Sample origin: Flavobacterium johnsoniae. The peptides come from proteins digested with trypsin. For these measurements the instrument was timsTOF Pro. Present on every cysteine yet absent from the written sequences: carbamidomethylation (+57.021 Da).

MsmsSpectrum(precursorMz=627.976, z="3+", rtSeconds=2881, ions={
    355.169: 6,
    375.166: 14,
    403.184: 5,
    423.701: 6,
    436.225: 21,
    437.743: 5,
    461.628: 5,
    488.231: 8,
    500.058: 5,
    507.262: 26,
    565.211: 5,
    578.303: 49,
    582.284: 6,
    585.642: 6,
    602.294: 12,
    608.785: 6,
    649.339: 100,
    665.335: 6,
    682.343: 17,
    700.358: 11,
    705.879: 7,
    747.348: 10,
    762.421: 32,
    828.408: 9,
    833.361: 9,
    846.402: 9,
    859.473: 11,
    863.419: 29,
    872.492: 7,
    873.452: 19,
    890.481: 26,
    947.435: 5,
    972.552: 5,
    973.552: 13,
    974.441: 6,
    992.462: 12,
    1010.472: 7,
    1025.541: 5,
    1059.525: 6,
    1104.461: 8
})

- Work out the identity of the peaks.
  436.225	y3
507.262	y4
578.303	y5
649.339	y6
762.421	y7
890.481	y8
700.358	b6
863.419	b7
992.462	b8
873.452	y8-NH3
582.284	b5-NH3
682.343	b6-H2O
846.402	b7-NH3
974.441	b8-H2O

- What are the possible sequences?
  QLEEVTYEQIAAAFNR
Assignment confidence: 90%

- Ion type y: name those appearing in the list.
  y3, y4, y5, y6, y7 and y8.

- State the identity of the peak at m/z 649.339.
  m/z 649.339 is due to y6, that is, the last 6 residues (AAAFNR), charge 1+.